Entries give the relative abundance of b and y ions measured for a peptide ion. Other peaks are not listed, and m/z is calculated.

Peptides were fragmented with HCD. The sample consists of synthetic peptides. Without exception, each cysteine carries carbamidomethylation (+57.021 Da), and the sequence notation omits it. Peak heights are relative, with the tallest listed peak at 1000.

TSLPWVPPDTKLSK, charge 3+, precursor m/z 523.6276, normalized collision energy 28
mz 147.11 intensity 50 (y1)
mz 189.09 intensity 190 (b2)
mz 234.14 intensity 30 (y2)
mz 288.69 intensity 130 (y5(2+))
mz 302.17 intensity 40 (b3)
mz 347.23 intensity 20 (y3)
mz 394.73 intensity 50 (y7(2+))
mz 399.22 intensity 20 (b4)
mz 443.26 intensity 930 (y8(2+))
mz 492.79 intensity 50 (y9(2+))
mz 576.37 intensity 30 (y5)
mz 585.30 intensity 80 (b5)
mz 585.83 intensity 50 (y10(2+))
mz 634.36 intensity 530 (y11(2+))
mz 684.37 intensity 100 (b6)
mz 690.90 intensity 100 (y12(2+))
mz 691.40 intensity 120 (y6)
mz 711.89 intensity 20 (b13(2+))
mz 734.41 intensity 20 (y13(2+))
mz 788.45 intensity 210 (y7)
mz 885.50 intensity 1000 (y8)
mz 984.57 intensity 160 (y9)
mz 1170.65 intensity 20 (y10)

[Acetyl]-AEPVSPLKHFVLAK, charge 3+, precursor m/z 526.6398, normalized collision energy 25
mz 114.05 intensity 120 (b1)
mz 147.11 intensity 20 (y1)
mz 218.15 intensity 10 (y2)
mz 243.10 intensity 70 (b2)
mz 331.23 intensity 10 (y3)
mz 357.72 intensity 20 (y6(2+))
mz 526.83 intensity 100 (y9(2+))
mz 570.35 intensity 130 (y10(2+))
mz 577.37 intensity 20 (y5)
mz 619.88 intensity 60 (y11(2+))
mz 668.41 intensity 1000 (y12(2+))
mz 714.43 intensity 10 (y6)
mz 732.93 intensity 60 (y13(2+))
mz 1052.66 intensity 10 (y9)
mz 1139.69 intensity 10 (y10)

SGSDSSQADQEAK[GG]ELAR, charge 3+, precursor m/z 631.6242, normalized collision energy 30
mz 145.06 intensity 940 (b2)
mz 175.12 intensity 340 (y1)
mz 232.09 intensity 370 (b3)
mz 246.16 intensity 480 (y2)
mz 347.12 intensity 380 (b4)
mz 359.24 intensity 440 (y3)
mz 365.71 intensity 140 (y5(2+))
mz 401.23 intensity 290 (y6(2+))
mz 434.15 intensity 160 (b5)
mz 465.75 intensity 60 (y7(2+))
mz 488.28 intensity 1000 (y4)
mz 521.18 intensity 50 (b6)
mz 529.78 intensity 120 (y8(2+))
mz 587.30 intensity 230 (y9(2+))
mz 622.82 intensity 500 (y10(2+))
mz 649.24 intensity 60 (b7)
mz 686.84 intensity 220 (y11(2+))
mz 720.28 intensity 60 (b8)
mz 730.42 intensity 630 (y5)
mz 773.88 intensity 640 (y13(2+))
mz 801.46 intensity 970 (y6)
mz 824.36 intensity 20 (b15(2+))
mz 831.39 intensity 390 (y14(2+))
mz 835.31 intensity 90 (b9)
mz 874.91 intensity 290 (y15(2+))
mz 903.42 intensity 120 (y16(2+))
mz 930.50 intensity 660 (y7)
mz 963.36 intensity 50 (b10)
mz 1058.56 intensity 320 (y8)
mz 1092.41 intensity 30 (b11)
mz 1163.44 intensity 20 (b12)
mz 1173.59 intensity 420 (y9)
mz 1244.62 intensity 410 (y10)
mz 1372.68 intensity 50 (y11)

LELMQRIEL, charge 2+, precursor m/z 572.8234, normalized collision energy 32
mz 132.10 intensity 60 (y1)
mz 243.13 intensity 830 (b2)
mz 356.22 intensity 120 (b3)
mz 386.21 intensity 40 (b6(2+))
mz 395.22 intensity 20 (y6(2+))
mz 451.76 intensity 10 (y7(2+))
mz 530.33 intensity 90 (y4)
mz 658.39 intensity 360 (y5)
mz 771.42 intensity 240 (b6)
mz 789.43 intensity 600 (y6)
mz 884.50 intensity 60 (b7)
mz 902.51 intensity 1000 (y7)
mz 1013.54 intensity 100 (b8)
mz 1031.56 intensity 240 (y8)

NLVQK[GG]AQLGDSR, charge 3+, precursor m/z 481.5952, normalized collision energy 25
mz 175.12 intensity 70 (y1)
mz 228.13 intensity 630 (b2)
mz 262.15 intensity 410 (y2)
mz 274.15 intensity 60 (y5(2+))
mz 327.20 intensity 240 (b3)
mz 338.17 intensity 60 (y6(2+))
mz 377.18 intensity 70 (y3)
mz 434.20 intensity 750 (y4)
mz 455.26 intensity 40 (b4)
mz 494.76 intensity 250 (y8(2+))
mz 547.28 intensity 650 (y5)
mz 558.79 intensity 290 (y9(2+))
mz 591.32 intensity 120 (b10(2+))
mz 608.33 intensity 1000 (y10(2+))
mz 664.87 intensity 60 (y11(2+))
mz 675.34 intensity 270 (y6)
mz 746.38 intensity 340 (y7)
mz 768.44 intensity 50 (b6)
mz 896.49 intensity 70 (b7)
mz 988.52 intensity 190 (y8)

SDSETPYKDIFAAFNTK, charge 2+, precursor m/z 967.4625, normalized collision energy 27
mz 147.11 intensity 200 (y1)
mz 248.16 intensity 400 (y2)
mz 362.20 intensity 600 (y3)
mz 419.14 intensity 200 (b4)
mz 509.27 intensity 400 (y4)
mz 520.19 intensity 400 (b5)
mz 580.31 intensity 400 (y5)
mz 651.35 intensity 400 (y6)
mz 707.87 intensity 800 (y12(2+))
mz 758.40 intensity 800 (y13(2+))
mz 798.41 intensity 400 (y7)
mz 866.43 intensity 1000 (y15(2+))
mz 1023.43 intensity 200 (b9)
mz 1026.53 intensity 400 (y9)
mz 1283.58 intensity 200 (b11)
mz 1414.74 intensity 1000 (y12)
mz 1425.65 intensity 400 (b13)

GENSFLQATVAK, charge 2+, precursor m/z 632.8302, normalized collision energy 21
mz 147.11 intensity 90 (y1)
mz 187.07 intensity 240 (b2)
mz 218.15 intensity 220 (y2)
mz 301.11 intensity 120 (b3)
mz 317.22 intensity 120 (y3)
mz 388.15 intensity 190 (b4)
mz 418.27 intensity 200 (y4)
mz 439.26 intensity 20 (y8(2+))
mz 489.30 intensity 280 (y5)
mz 535.21 intensity 180 (b5)
mz 539.80 intensity 420 (y10(2+))
mz 617.36 intensity 530 (y6)
mz 648.30 intensity 140 (b6)
mz 730.45 intensity 1000 (y7)
mz 776.36 intensity 60 (b7)
mz 847.39 intensity 70 (b8)
mz 877.51 intensity 550 (y8)
mz 948.44 intensity 60 (b9)
mz 964.55 intensity 360 (y9)
mz 1047.51 intensity 50 (b10)
mz 1078.59 intensity 260 (y10)
mz 1118.55 intensity 50 (b11)

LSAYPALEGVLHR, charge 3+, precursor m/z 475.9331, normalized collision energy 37
mz 156.59 intensity 20 (y2(2+))
mz 175.12 intensity 470 (y1)
mz 201.12 intensity 160 (b2)
mz 213.13 intensity 30 (y3(2+))
mz 272.16 intensity 50 (b3)
mz 312.18 intensity 220 (y2)
mz 412.24 intensity 40 (y7(2+))
mz 425.26 intensity 360 (y3)
mz 435.22 intensity 50 (b4)
mz 447.76 intensity 50 (y8(2+))
mz 496.29 intensity 370 (y9(2+))
mz 524.33 intensity 90 (y4)
mz 532.28 intensity 30 (b5)
mz 577.82 intensity 30 (y10(2+))
mz 581.35 intensity 1000 (y5)
mz 603.31 intensity 60 (b6)
mz 710.39 intensity 860 (y6)
mz 823.48 intensity 750 (y7)
mz 894.52 intensity 640 (y8)
mz 991.57 intensity 800 (y9)
mz 1154.63 intensity 20 (y10)

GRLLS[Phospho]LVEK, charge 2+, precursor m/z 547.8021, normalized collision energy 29
mz 147.11 intensity 1000 (y1)
mz 214.13 intensity 120 (b2)
mz 276.16 intensity 770 (y2)
mz 327.21 intensity 60 (b3)
mz 375.22 intensity 180 (y3)
mz 440.30 intensity 190 (b4)
mz 488.31 intensity 120 (y4)
mz 655.31 intensity 70 (y5)
mz 720.38 intensity 50 (b6)
mz 819.45 intensity 390 (b7)
mz 948.49 intensity 250 (b8)

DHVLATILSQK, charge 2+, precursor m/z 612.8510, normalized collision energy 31
mz 147.11 intensity 60 (y1)
mz 253.09 intensity 1000 (b2)
mz 275.17 intensity 40 (y2)
mz 352.16 intensity 540 (b3)
mz 362.20 intensity 180 (y3)
mz 465.25 intensity 110 (b4)
mz 475.29 intensity 100 (y4)
mz 536.28 intensity 70 (b5)
mz 555.34 intensity 90 (y10(2+))
mz 588.37 intensity 40 (y5)
mz 637.33 intensity 50 (b6)
mz 689.42 intensity 110 (y6)
mz 750.41 intensity 30 (b7)
mz 760.46 intensity 220 (y7)
mz 863.50 intensity 30 (b8)
mz 873.54 intensity 440 (y8)
mz 972.61 intensity 270 (y9)

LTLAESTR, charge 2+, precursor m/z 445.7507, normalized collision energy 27
mz 175.12 intensity 30 (y1)
mz 215.14 intensity 360 (b2)
mz 276.17 intensity 20 (y2)
mz 328.22 intensity 20 (b3)
mz 338.68 intensity 90 (y6(2+))
mz 363.20 intensity 120 (y3)
mz 389.21 intensity 20 (y7(2+))
mz 399.26 intensity 20 (b4)
mz 492.24 intensity 310 (y4)
mz 563.28 intensity 720 (y5)
mz 676.36 intensity 1000 (y6)
mz 777.41 intensity 300 (y7)

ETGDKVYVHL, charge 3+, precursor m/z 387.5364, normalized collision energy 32
mz 132.10 intensity 50 (y1)
mz 266.15 intensity 30 (y4(2+))
mz 269.16 intensity 1000 (y2)
mz 368.23 intensity 260 (y3)
mz 379.73 intensity 190 (y6(2+))
mz 437.25 intensity 100 (y7(2+))
mz 465.76 intensity 430 (y8(2+))
mz 516.28 intensity 60 (y9(2+))
mz 531.29 intensity 390 (y4)
mz 630.36 intensity 190 (y5)
mz 758.46 intensity 20 (y6)

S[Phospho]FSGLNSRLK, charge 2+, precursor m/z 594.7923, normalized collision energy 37
mz 147.11 intensity 170 (y1)
mz 260.20 intensity 100 (y2)
mz 309.19 intensity 20 (y5(2+))
mz 315.07 intensity 100 (b2)
mz 365.73 intensity 50 (y6(2+))
mz 394.24 intensity 80 (y7(2+))
mz 402.11 intensity 20 (b3)
mz 416.30 intensity 100 (y3)
mz 437.76 intensity 180 (y8(2+))
mz 503.33 intensity 350 (y4)
mz 511.29 intensity 30 (y9(2+))
mz 617.37 intensity 1000 (y5)
mz 730.46 intensity 400 (y6)
mz 787.48 intensity 880 (y7)
mz 874.51 intensity 690 (y8)
mz 1021.58 intensity 20 (y9)

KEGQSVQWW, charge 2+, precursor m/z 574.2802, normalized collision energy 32
mz 205.10 intensity 860 (y1)
mz 258.14 intensity 40 (b2)
mz 315.17 intensity 100 (b3)
mz 391.18 intensity 460 (y2)
mz 443.22 intensity 90 (b4)
mz 472.24 intensity 60 (b8(2+))
mz 519.24 intensity 30 (y3)
mz 530.26 intensity 140 (b5)
mz 629.33 intensity 410 (b6)
mz 705.34 intensity 20 (y5)
mz 757.38 intensity 1000 (b7)
mz 943.46 intensity 420 (b8)